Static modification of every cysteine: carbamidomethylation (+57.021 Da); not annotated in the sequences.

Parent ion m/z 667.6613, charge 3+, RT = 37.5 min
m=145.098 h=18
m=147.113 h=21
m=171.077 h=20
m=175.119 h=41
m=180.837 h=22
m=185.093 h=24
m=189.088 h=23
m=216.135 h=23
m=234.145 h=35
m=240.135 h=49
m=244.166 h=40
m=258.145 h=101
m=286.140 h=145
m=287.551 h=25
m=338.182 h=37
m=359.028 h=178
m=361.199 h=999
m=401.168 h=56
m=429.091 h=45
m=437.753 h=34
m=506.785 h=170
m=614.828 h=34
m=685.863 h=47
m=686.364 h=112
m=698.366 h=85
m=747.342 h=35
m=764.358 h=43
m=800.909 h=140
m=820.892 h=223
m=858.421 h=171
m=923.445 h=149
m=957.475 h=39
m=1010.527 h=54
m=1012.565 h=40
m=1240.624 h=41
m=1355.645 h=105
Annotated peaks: 175.119 -> y(1); 361.199 -> y(2); 957.475 -> y(8); 685.863 -> y(11)²⁺; 800.909 -> y(13)²⁺; 858.421 -> y(14)²⁺; 286.140 -> b(2); 401.168 -> b(3); 1240.624 -> b(10); 820.892 -> b(14)²⁺; 258.145 -> a(2)
Candidate sequences:
  K(+27.99)EDTEKERPVEVGDWR - 40%

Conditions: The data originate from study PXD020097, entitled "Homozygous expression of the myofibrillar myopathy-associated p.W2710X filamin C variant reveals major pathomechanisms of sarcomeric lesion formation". Sample: Mus musculus. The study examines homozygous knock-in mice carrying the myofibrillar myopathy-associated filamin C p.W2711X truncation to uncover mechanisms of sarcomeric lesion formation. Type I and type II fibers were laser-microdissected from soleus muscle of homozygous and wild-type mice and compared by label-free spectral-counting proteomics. Experimental condition: material: soleus muscle fiber sarcoplasm, laser-microdissected; extract: tryptic digest. The protease here was trypsin. Data were collected on Q Exactive.